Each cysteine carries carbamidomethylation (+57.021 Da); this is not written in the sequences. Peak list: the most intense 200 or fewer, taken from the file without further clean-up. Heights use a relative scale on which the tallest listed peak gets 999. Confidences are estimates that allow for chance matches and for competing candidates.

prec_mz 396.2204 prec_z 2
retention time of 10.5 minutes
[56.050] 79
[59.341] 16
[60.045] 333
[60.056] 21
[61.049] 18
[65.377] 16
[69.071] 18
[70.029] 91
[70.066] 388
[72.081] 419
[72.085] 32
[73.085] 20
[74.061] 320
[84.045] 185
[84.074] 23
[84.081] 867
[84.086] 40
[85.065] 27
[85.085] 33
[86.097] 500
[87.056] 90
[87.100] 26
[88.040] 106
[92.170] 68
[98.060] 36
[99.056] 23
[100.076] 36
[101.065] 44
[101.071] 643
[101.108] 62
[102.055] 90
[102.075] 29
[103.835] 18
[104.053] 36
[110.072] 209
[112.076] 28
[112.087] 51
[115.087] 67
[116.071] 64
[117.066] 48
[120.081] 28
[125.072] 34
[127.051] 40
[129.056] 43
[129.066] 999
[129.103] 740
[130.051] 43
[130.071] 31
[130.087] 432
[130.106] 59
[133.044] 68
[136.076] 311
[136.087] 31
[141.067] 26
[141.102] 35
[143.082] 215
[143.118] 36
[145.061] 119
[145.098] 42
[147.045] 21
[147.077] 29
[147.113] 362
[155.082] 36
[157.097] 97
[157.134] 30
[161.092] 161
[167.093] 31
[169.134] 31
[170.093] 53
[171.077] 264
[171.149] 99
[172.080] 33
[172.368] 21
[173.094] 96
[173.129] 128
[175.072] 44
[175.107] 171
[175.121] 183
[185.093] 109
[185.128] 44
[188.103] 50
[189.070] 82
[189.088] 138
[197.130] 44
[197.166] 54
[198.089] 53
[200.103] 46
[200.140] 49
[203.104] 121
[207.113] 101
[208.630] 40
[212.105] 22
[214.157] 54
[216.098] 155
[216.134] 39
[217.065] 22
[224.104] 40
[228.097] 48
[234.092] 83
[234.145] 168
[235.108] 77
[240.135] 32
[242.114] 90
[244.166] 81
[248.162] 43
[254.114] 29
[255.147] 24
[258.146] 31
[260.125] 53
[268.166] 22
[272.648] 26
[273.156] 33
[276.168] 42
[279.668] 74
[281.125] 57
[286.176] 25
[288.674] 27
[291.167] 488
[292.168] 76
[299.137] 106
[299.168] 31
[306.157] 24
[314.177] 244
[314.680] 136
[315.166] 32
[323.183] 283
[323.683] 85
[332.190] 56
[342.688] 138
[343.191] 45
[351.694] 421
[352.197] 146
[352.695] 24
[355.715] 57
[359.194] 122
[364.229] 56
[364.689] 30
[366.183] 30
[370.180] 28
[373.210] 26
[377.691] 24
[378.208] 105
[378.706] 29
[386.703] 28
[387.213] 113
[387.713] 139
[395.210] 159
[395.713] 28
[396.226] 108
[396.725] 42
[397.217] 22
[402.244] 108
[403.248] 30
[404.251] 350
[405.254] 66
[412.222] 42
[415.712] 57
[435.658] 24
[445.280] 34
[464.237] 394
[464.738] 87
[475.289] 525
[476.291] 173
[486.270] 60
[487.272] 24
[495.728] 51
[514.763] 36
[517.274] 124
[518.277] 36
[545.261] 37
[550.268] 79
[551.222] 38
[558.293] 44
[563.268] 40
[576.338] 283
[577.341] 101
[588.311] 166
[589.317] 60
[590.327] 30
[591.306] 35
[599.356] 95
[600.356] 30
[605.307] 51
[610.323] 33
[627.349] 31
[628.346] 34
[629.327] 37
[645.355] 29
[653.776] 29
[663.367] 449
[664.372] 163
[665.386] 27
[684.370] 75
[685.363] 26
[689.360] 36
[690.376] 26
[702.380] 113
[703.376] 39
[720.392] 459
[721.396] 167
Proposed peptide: AGSTALGSK
Conf.: 0.99
Other contenders: none found
Mods: none
Chemical formula: C32H58N10O13
Monoisotopic mass: 790.4185 Da
Precursor error: +9.8 ppm
Explained intensity: 57%
Bond coverage: 8 of 8
Protein: Microtubule-associated protein 1A (Map1a, Q9QYR6)
Residues: 2649-2657
Neutral mass: 790.426 Da
Identified fragments:
  60.045 immonium S
  61.049 immonium S M+1
  74.061 immonium T
  84.081 immonium K-NH3
  85.085 immonium K-NH3 M+1
  86.097 immonium L/I
  87.100 immonium L/I M+1
  101.071 a2
  101.108 immonium K
  102.075 a2 M+1
  117.066 internal GS-CO
  127.051 internal GS-H2O
  129.066 b2
  129.103 y1-H2O
  130.071 b2 M+1
  130.087 y1-NH3
  145.061 internal GS
  145.098 internal TA-CO
  147.113 y1
  155.082 internal TA-H2O
  157.134 internal AL-CO
  161.092 internal ST-CO
  171.077 internal ST-H2O
  172.080 internal ST-H2O M+1
  173.094 internal TA
  185.128 internal AL
  188.103 a3
  189.088 internal ST
  198.089 b3-H2O
  216.098 b3
  216.134 y2-H2O
  234.145 y2
  240.135 internal LGS-H2O
  242.114 internal STA-H2O
  258.146 internal LGS
  260.125 internal STA
  268.166 internal TAL-H2O
  273.156 y3-H2O
  279.668 y6-H2O++
  286.176 internal TAL
  288.674 y6++
  291.167 y3
  292.168 y3 M+1
  299.137 b4-H2O
  323.183 y7-H2O++
  323.683 y7-H2O++ M+1
  332.190 y7++
  351.694 y8-H2O++
  352.197 y8-H2O++ M+1
  352.695 y8-H2O++ M+2
  373.210 internal STAL
  387.213 prec-H2O++
  404.251 y4
  405.254 y4 M+1
  475.289 y5
  476.291 y5 M+1
  558.293 b7
  576.338 y6
  577.341 y6 M+1
  645.355 y7-H2O
  663.367 y7
  664.372 y7 M+1
  702.380 y8-H2O
  703.376 y8-H2O M+1
  720.392 y8
  721.396 y8 M+1

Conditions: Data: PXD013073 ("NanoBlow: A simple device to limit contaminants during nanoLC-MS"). Sampled organism(s): Mus musculus. Experimental condition: material: brain tryptic digest; dose: 100 ng peptide injected. Digestion of the proteins employed trypsin. Fragmentation was carried out by HCD, with Q Exactive as the instrument.